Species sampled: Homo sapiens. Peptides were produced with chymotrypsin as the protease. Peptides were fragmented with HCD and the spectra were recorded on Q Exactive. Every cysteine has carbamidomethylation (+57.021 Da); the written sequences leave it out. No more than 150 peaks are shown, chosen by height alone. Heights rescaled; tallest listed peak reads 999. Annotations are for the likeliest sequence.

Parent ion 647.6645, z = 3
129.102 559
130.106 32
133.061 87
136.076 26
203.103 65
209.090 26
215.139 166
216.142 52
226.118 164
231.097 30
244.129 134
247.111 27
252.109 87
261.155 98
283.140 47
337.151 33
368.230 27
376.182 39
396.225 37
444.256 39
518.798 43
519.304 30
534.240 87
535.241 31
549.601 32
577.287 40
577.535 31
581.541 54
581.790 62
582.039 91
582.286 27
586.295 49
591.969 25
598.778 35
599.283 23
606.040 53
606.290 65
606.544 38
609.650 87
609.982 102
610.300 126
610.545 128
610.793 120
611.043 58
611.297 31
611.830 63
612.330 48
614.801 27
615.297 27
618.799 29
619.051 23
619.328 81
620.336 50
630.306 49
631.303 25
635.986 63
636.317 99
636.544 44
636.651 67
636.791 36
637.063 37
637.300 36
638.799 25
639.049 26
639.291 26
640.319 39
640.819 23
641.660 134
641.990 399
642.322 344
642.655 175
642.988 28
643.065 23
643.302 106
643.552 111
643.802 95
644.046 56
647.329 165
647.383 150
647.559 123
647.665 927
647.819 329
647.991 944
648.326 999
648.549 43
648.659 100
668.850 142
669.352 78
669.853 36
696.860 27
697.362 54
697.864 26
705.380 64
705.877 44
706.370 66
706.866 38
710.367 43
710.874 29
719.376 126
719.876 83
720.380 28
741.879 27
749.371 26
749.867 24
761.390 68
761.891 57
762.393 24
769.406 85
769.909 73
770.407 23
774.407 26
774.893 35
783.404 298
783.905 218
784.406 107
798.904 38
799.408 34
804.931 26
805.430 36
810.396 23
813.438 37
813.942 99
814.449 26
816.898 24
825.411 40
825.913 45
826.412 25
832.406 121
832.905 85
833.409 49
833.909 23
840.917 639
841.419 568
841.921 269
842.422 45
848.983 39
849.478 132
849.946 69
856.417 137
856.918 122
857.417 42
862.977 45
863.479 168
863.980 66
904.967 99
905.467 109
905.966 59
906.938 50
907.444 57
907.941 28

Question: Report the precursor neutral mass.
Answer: 1939.972 Da, where the mass equals 3 times (m/z − 1.00728).

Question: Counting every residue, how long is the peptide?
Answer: A total of 17 residues.

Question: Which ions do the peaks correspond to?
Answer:
133.061,y1
261.155,y2
376.182,y3
749.371,y13++
444.256,b4
518.798,b9++
611.830,b11++
668.850,b12++
719.376,b13++
783.404,b14++
840.917,b15++
904.967,b16++
244.129,y2-NH3
710.367,b13-H2O++
774.893,b14-NH3++
832.406,b15-NH3++
641.660,precursor-H2O+++
641.990,precursor-NH3+++
647.665,precursor+++
519.304,b9++ isotope
612.330,b11++ isotope
642.322,precursor-NH3+++ isotope
642.655,precursor-NH3+++ 2nd isotope
642.988,precursor-NH3+++ 3rd isotope
669.352,b12++ isotope
669.853,b12++ 2nd isotope
710.874,b13-H2O++ isotope
719.876,b13++ isotope
720.380,b13++ 2nd isotope
749.867,y13++ isotope
783.905,b14++ isotope
784.406,b14++ 2nd isotope
832.905,b15-NH3++ isotope
833.409,b15-NH3++ 2nd isotope
833.909,b15-NH3++ 3rd isotope
841.419,b15++ isotope
841.921,b15++ 2nd isotope
842.422,b15++ 3rd isotope
905.467,b16++ isotope
905.966,b16++ 2nd isotope

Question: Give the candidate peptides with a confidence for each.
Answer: SSIRPPRLEGENTQDKN
Probability correct: 0.99